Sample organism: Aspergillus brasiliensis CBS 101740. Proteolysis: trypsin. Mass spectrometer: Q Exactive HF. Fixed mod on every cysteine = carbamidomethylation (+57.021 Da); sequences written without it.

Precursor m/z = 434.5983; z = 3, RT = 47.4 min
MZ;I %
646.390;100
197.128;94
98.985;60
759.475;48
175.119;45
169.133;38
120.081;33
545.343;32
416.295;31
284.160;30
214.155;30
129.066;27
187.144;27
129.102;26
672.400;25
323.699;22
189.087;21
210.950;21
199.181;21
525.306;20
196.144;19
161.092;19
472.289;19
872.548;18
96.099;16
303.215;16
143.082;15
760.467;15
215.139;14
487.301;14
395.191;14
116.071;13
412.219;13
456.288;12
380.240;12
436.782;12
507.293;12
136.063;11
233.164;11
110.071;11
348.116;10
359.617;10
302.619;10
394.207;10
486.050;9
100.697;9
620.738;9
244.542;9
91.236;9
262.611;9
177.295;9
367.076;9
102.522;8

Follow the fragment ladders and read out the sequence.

The precursor sits at m/z 434.5983 with charge 3+, so the neutral mass is 1300.773 Da.

Series: y; read from: C-terminus; start: water plus a proton (19.018):
y1 175.119: +156.101 = R
y2 303.215: +128.096 = K
y3 416.295: +113.080 = L/I
y4 545.343: +129.048 = E
y5 646.390: +101.047 = T
y6 759.475: +113.085 = L/I
y7 872.548: +113.073 = L/I
Gap from the last y ion to MH+: 429.23 = unidentified residues

These steps get as far as (429.23 Da)LLTELKR, leaving the gaps open. L is written for L/I.

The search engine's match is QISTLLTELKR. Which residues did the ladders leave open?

QIST accounts for the 429.23 gap (calc. 429.222).
The peptide's calculated mass is 1300.771 Da.

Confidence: 0.99
Peaks accounted for: {"y1": 175.119, "y2": 303.215, "y3": 416.295, "y4": 545.343, "y5": 646.390, "y5^2+": 323.699, "y6": 759.475, "y6^2+": 380.240, "y7": 872.548, "y7^2+": 436.782, "y8^2+": 487.301, "b4-H2O": 412.219, "b5-H2O": 525.306, "a2": 214.155}